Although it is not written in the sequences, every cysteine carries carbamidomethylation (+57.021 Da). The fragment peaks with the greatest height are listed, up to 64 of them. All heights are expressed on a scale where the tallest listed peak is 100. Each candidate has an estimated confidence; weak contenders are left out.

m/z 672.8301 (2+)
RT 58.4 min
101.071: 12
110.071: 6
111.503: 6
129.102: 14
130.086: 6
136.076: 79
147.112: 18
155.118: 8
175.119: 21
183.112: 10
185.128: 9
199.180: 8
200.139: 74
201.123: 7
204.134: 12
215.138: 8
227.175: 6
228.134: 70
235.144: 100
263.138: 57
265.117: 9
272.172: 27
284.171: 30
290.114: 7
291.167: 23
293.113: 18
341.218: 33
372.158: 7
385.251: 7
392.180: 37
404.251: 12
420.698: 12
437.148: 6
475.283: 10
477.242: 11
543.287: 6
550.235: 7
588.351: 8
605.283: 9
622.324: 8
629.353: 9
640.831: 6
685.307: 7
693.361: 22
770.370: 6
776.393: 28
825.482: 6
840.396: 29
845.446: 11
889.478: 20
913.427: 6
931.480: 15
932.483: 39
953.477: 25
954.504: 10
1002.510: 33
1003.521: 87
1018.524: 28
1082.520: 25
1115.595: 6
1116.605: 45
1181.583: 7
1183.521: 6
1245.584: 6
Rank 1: VYEIM(ox)AM(ox)ALSGK [firm, 99%]
Intensity explained: 47% | Cleavages seen: 11 of 11 | Observed mass: 1343.646 Da
Labelled peaks: y1-H2O = 129.102, y1-NH3 = 130.086, imm Y = 136.076, y1 = 147.112, y2 = 204.134, a2 = 235.144, b2 = 263.138, int AM(ox)A = 290.114, y3 = 291.167, b3 = 392.180, y4 = 404.251, y8++ = 420.698, int M(ox)AM(ox)A = 437.148, y5 = 475.283, y9++ = 477.242, y6 = 622.324, precursor-CH4SO++ = 640.831, y7 = 693.361, y8-CH4SO = 776.393, y8 = 840.396, y9-CH4SO = 889.478, y9 = 953.477, y10-CH4SO = 1018.524, y10 = 1082.520, y11-CH4SO = 1181.583, y11 = 1245.584

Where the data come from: Material from Marchantia polymorpha was analysed. Sample conditions: run type: fraction series; material: thallus with rhizoids; pooled conditions: Tak-1, Tak-2, Mpfer-1, Mpmri-1; extract: strong cation exchange fractionation; fraction: SCX fraction 5. The protease here was trypsin. Measured on Q Exactive Plus (HCD).